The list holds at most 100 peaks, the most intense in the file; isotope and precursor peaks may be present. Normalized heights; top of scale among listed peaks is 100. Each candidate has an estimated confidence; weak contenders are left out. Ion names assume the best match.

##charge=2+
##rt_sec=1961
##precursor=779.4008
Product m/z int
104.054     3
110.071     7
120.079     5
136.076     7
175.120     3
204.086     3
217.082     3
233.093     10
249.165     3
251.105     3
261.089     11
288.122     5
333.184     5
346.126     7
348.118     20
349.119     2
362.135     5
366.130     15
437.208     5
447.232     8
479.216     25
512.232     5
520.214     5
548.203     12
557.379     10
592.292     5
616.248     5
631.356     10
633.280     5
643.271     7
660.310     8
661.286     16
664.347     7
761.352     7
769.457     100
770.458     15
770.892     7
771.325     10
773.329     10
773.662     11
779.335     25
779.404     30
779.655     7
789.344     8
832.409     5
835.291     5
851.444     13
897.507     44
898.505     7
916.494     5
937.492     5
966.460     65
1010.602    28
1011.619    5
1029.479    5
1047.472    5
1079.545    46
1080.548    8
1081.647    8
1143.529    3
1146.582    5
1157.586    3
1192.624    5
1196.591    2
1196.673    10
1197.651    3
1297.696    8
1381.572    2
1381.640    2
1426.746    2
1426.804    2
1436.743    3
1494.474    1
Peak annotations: 104.054 is Imm-M; 175.120 is y1; 217.082 is internal TD; 233.093 is a2; 261.089 is b2; 346.126 is internal ETD; 362.135 is b3; 548.203 is b5; 557.379 is y5; 643.271 is b6-H2O; 661.286 is b6; 761.352 is a7; 769.457 is y7; 770.458 is y7 iso1; 770.892 is prec-NH3++; 771.325 is b7-H2O; 779.404 is prec++; 789.344 is b7; 897.507 is y8; 898.505 is y8 iso1; 1010.602 is y9; 1081.647 is y10; 1196.673 is y11; 1297.696 is y12; 1426.746 is y13
Proposed peptide: METDALQPDVALVR - 99%
Mods: none
Molecular formula: C66H112N18O23S
Share of listed intensity explained: 47%
Cleavages seen: 9 of 13
Taxon: Actinidia chinensis

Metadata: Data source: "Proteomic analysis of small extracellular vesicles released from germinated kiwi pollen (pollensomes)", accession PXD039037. In terms of species, the sample is from Actinidia chinensis. EVs pelleted by ultracentrifugation (100000 g) from germination medium, lysed in RIPA, S-trap trypsin digestion, RP-HPLC (C18 microflow) on TripleTOF 6600+, data-dependent acquisition (Top 30). The digestion used trypsin. Instrument: TripleTOF 6600.